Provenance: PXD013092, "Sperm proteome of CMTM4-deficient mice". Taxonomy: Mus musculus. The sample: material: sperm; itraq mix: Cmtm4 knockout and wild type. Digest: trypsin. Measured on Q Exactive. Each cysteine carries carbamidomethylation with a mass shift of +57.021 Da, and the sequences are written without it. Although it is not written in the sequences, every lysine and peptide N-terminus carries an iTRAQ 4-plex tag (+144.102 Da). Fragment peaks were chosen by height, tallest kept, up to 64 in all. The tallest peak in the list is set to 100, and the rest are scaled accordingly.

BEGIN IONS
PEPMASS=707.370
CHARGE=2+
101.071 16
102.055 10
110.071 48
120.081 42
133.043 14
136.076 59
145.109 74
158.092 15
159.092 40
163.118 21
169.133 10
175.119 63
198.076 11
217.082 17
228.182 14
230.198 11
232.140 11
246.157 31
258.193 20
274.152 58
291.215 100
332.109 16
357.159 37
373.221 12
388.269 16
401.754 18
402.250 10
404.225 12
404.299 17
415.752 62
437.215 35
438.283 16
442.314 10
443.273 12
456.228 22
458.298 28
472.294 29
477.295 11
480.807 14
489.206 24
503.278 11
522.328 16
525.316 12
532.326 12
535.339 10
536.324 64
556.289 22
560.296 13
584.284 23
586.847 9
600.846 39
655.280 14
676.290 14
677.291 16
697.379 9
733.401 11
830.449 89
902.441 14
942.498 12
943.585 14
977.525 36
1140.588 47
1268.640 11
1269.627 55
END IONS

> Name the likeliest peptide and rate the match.
EYFPMQVVTR
Probability correct: 0.99

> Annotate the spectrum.
y7 (830.449) | intact tag (145.109) | y1 (175.119) | immonium Y (136.076) | b1 (274.152) | y9 (1140.588) | immonium F (120.081) | internal PMQ (357.159) | y8 (977.525) | b2 (437.215) | a1 (246.157) | b3 (584.284) | a3 (556.289) | internal PMQV (456.228) | immonium Q (101.071) | y1-NH3 (158.092) | y6 (733.401) | immonium E (102.055)

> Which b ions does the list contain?
b1, b2 and b3.

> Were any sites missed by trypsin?
None.